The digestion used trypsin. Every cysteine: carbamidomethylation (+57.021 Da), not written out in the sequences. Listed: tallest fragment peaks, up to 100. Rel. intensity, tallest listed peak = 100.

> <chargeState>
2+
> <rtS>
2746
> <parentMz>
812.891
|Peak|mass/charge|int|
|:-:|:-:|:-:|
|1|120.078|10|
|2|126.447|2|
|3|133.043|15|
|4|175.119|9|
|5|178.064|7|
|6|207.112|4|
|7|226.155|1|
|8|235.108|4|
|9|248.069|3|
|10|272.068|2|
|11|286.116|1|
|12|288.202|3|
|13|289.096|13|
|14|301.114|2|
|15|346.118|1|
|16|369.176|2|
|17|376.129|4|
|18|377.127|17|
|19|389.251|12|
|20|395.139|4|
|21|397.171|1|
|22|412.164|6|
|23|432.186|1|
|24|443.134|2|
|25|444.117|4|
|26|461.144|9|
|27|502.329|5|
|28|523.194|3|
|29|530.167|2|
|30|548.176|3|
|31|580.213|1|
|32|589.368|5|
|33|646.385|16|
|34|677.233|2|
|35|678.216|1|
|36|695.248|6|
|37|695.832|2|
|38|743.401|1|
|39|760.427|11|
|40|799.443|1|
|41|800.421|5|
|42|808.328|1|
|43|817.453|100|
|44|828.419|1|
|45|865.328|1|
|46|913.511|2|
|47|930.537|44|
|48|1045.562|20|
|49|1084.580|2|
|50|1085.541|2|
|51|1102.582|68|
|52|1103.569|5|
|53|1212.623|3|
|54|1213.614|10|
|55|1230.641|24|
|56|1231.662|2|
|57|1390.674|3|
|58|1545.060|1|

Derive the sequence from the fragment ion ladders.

With m/z 812.891 and charge 2+, the precursor has a neutral mass of 1623.767 Da.

For the y series, read from the C-terminus and start from water plus a proton (19.018):
y1 175.119: +156.101 = R
y2 288.202: +113.083 = L/I
y3 389.251: +101.049 = T
y4 502.329: +113.078 = L/I
y5 589.368: +87.039 = S
y6 646.385: +57.017 = G
y7 760.427: +114.042 = N
y8 817.453: +57.026 = G
y9 930.537: +113.084 = L/I
y10 1045.562: +115.025 = D
y11 1102.582: +57.020 = G
y12 1230.641: +128.059 = Q
y13 1390.674: +160.033 = C(+57.02)
MH+ - last y ion: 234.10 = a gap that fits A + Y, or F + S, or H + P (order open)

The b series is read from the N-terminus and starts from a proton (1.007):
b2 235.108: +234.101 = a gap that fits A + Y, or F + S, or H + P (order open)
b3 395.139: +160.031 = C(+57.02)
b4 523.194: +128.055 = Q
b5 580.213: +57.019 = G
b6 695.248: +115.035 = D
b7 808.328: +113.080 = L/I

Result: <234.101>CQGDLGNGSLTLR, incomplete where a mass is shown. Read L as L or I.

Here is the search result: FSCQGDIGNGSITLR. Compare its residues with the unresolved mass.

FS accounts for the 234.101 gap (calc. 234.100).
Total: 1623.768 Da calculated, 1623.767 Da from the precursor.

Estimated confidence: firm
Peak annotations: 175.119 [y1+], 288.202 [y2+], 389.251 [y3+], 502.329 [y4+], 589.368 [y5+], 646.385 [y6+], 760.427 [y7+], 817.453 [y8+], 930.537 [y9+], 1045.562 [y10+], 1102.582 [y11+], 1230.641 [y12+], 1390.674 [y13+], 695.832 [y13++], 235.108 [b2+], 395.139 [b3+], 523.194 [b4+], 580.213 [b5+], 695.248 [b6+], 808.328 [b7+], 743.401 [y7-NH3+], 799.443 [y8-H2O+], 800.421 [y8-NH3+], 913.511 [y9-NH3+], 1084.580 [y11-H2O+], 1085.541 [y11-NH3+], 1212.623 [y12-H2O+], 1213.614 [y12-NH3+], 377.127 [b3-H2O+], 677.233 [b6-H2O+], 678.216 [b6-NH3+], 207.112 [a2+], 248.069 [internal SC], 289.096 [internal CQ], 301.114 [internal QGD], 346.118 [internal CQG], 376.129 [internal SCQ], 461.144 [internal CQGD], 120.078 [Imm-F], 133.043 [Imm-C(cam)]